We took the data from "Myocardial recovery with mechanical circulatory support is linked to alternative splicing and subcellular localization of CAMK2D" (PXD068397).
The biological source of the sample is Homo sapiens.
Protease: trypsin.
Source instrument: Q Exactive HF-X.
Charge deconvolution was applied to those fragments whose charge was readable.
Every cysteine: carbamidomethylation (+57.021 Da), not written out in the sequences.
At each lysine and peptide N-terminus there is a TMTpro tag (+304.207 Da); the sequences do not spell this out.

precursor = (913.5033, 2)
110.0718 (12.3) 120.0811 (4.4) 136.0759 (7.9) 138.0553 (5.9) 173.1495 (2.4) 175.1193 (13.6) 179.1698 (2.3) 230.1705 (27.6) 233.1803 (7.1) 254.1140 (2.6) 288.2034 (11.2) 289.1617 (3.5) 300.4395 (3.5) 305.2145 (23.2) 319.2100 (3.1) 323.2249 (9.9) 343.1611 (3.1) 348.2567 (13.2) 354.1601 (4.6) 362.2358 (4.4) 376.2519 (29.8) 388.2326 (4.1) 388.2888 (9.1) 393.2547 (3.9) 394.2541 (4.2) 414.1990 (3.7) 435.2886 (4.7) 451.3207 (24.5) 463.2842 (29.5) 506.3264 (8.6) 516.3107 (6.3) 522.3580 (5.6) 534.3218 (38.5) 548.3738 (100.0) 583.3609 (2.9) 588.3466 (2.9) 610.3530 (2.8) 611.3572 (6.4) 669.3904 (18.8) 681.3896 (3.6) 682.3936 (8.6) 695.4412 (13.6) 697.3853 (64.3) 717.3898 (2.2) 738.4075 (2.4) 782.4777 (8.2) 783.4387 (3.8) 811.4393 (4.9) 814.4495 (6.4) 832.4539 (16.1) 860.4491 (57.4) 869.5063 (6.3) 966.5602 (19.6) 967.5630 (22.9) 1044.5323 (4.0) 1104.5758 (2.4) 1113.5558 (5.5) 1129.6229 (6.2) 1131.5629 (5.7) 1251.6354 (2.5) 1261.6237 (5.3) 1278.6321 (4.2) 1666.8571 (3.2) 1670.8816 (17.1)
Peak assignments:
451.32  y_1
548.37  y_2
695.44  y_3
782.48  y_4
869.51  y_5
966.56  y_6
1129.62  y_7
376.25  b_1
463.28  b_2
534.32  b_3
697.39  b_4
860.45  b_5
1044.53  b_7
1131.56  b_8
1278.63  b_9
516.31  b_3-H2O
1113.56  b_8-H2O
348.26  a_1
435.29  a_2
506.33  a_3
669.39  a_4
832.45  a_5
120.08  imm. F
136.08  imm. Y
305.21  cleaved tag
967.56  y_6 13C
Best match: ASAYYPSSFPK (confident)
Mods: only the fixed ones
Chemical formula: C74[13C]14H130N14[15N]4O23
Mass error: +0.7 ppm
Order not fixed by the main ion series: none